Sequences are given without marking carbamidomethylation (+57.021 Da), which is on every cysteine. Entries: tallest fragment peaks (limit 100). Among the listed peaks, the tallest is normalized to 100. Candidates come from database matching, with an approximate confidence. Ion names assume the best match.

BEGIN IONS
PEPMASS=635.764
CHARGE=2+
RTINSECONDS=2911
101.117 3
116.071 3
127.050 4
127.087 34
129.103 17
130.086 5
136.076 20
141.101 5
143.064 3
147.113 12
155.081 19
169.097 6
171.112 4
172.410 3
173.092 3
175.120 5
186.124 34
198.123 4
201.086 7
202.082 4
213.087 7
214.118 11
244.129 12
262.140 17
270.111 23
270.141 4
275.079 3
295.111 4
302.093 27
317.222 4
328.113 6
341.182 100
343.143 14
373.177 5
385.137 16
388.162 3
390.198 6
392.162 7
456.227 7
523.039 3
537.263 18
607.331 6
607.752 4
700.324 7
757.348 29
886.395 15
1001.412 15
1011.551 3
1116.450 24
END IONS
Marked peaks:
- y1, 147.113
- y2, 262.140
- y3, 390.198
- y4, 537.263
- y5, 700.324
- y6, 757.348
- y7, 886.395
- y8, 1001.412
- y9, 1116.450
- b2, 155.081
- b3, 270.111
- b4, 385.137
- y1-H2O, 129.103
- y1-NH3, 130.086
- y2-H2O, 244.129
- y3-NH3, 373.177
- a2, 127.087
- int. PD, 213.087
- int. PDD, 328.113
- immonium Y, 136.076
Peptide: GPDDEGYFQDK (prob. 0.99)
Mods: none
Formula: C55H75N13O22
Intensity explained: 52%
Backbone bonds with an ion: 9 of 10
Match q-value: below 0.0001
Organism: Liquorilactobacillus hordei
Observed mass: 1269.513 Da
Residues the ladder does not order: G1-P2

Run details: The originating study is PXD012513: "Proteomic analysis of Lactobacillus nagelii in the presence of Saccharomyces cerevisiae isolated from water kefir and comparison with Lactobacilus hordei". Label-free proteomics of water kefir lactic acid bacteria (Lactobacillus nagelii and Lactobacillus hordei) grown alone or in co-culture with Saccharomyces cerevisiae, to predict metabolic exchange between bacteria and yeast. Cultures were grown in water kefir medium for 10 h in triplicate; this dataset holds a single-culture L. hordei run. The protein sample was treated with trypsin for digestion. Spectra from Q Exactive HF, fragmentation method HCD.